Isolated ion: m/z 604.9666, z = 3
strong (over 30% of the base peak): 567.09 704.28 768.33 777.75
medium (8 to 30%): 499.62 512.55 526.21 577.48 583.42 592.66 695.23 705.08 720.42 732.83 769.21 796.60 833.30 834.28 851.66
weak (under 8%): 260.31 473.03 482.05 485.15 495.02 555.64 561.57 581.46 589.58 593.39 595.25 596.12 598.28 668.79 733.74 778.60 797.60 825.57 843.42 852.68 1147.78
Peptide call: DYKPTGYHFDTVELK
Assignment confidence: 99%
PTMs: none; Monoisotopic mass: 1811.8730 Da; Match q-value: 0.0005; Order taken from the database: K3-Y7, T11-E13
Fragment matches:
y2	260.31
b8-H2O^2	473.03
b8^2	482.05
y8^2	495.02
y13^3	512.55
b9^2	555.64
y14^3	567.09
a5	577.48
y5	589.58
y12-H2O^2	695.23
y13^2	768.33
b13^2	777.75
b7	825.57
b14^2	834.28
y7	851.66
y7 13C	852.68

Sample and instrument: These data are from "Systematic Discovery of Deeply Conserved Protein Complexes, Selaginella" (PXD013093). The sample analysed here came from Selaginella moellendorffii. Recorded for this sample: run type: fraction series; material: green tissue; extract: native protein extract, size exclusion chromatography; fraction: SEC fraction 23. Proteins were subjected to digestion with trypsin. MS/MS acquired on Orbitrap Fusion Lumos. Fragment masses are of low resolution, good to about 0.5 m/z.